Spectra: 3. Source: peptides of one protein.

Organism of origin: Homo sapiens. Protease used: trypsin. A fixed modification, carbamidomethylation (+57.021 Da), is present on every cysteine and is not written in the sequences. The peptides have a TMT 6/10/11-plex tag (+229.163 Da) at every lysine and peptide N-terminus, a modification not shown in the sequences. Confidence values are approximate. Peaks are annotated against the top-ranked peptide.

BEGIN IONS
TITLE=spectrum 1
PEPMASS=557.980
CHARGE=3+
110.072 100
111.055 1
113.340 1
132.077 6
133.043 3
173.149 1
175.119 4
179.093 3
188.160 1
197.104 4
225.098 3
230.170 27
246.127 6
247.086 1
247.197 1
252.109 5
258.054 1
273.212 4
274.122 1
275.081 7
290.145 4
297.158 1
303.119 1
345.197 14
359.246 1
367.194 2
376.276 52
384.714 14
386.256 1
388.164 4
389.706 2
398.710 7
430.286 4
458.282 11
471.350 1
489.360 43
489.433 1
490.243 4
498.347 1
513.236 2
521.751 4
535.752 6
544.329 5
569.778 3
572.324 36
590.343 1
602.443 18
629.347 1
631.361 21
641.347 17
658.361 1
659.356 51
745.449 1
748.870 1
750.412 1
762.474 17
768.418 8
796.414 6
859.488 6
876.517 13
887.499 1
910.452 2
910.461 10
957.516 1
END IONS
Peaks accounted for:
m/z 376.276: y1 +K
m/z 489.360: y2 +I
m/z 602.443: y3 +L
m/z 762.474: y4 +C
m/z 876.517: y5 +N
m/z 345.197: b1 +D
m/z 458.282: b2 +L
m/z 572.324: b3 +N
m/z 659.356: b4 +S
m/z 796.414: b5 +H
m/z 398.710: b5(2+)
m/z 910.461: b6 +N
m/z 535.752: b7(2+) +C
m/z 359.246: y1-NH3
m/z 471.350: y2-H2O
m/z 745.449: y4-NH3
m/z 859.488: y5-NH3
m/z 641.347: b4-H2O
m/z 389.706: b5-H2O(2+)
m/z 430.286: a2
m/z 544.329: a3
m/z 631.361: a4
m/z 768.418: a5
m/z 197.104: internal SH-CO
m/z 225.098: internal SH
m/z 246.127: internal CL-CO
m/z 247.086: internal NC-CO
m/z 252.109: internal HN
m/z 274.122: internal CL
m/z 275.081: internal NC
m/z 388.164: internal NCL
m/z 110.072: imm(H)
m/z 133.043: imm(C(cam))
m/z 230.170: cleaved tag
Ranking: {"DLNSHNCLIK": 0.99}

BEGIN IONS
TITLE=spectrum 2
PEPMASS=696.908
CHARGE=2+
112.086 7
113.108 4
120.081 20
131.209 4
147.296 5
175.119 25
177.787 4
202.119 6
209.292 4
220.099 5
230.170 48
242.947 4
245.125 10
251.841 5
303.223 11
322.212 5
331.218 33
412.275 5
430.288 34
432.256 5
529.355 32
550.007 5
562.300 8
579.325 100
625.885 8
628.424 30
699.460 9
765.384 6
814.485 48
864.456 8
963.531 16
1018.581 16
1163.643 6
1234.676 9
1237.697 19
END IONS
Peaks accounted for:
m/z 175.119: y1 +R
m/z 432.256: y4 +GLS
m/z 579.325: y5 +F
m/z 765.384: y7 +AD
m/z 864.456: y8 +V
m/z 963.531: y9 +V
m/z 331.218: b1 +T
m/z 430.288: b2 +V
m/z 529.355: b3 +V
m/z 628.424: b4 +V
m/z 699.460: b5 +A
m/z 814.485: b6 +D
m/z 1018.581: b8 +FG
m/z 245.125: y2-NH3
m/z 562.300: y5-NH3
m/z 412.275: b2-H2O
m/z 303.223: a1
m/z 112.086: imm(R-NH3)
m/z 120.081: imm(F)
m/z 230.170: cleaved tag
Ranking: {"TVVVADFGLSR": 0.99}

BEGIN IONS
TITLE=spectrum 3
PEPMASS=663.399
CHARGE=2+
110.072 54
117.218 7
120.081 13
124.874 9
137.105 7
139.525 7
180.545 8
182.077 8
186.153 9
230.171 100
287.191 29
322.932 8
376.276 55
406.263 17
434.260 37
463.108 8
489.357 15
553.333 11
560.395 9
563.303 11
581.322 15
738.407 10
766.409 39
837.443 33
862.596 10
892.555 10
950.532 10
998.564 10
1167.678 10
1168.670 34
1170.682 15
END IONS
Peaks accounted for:
m/z 376.276: y1 +K
m/z 489.357: y2 +I
m/z 560.395: y3 +A
m/z 892.555: y6 +FGQ
m/z 287.191: b1 +G
m/z 434.260: b2 +F
m/z 581.322: b3 +F
m/z 766.409: b5 +GQ
m/z 837.443: b6 +A
m/z 950.532: b7 +I
m/z 406.263: a2
m/z 553.333: a3
m/z 120.081: imm(F)
m/z 230.171: cleaved tag
Ranking: {"GFFGQAIK": 0.90}

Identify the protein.
LIM domain kinase 2 (LIMK2, P53671).

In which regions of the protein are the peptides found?
GFFGQAIK (340-347), DLNSHNCLIK (451-460), TVVVADFGLSR (464-474).

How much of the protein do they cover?
29 of the 638 residues, or 5%.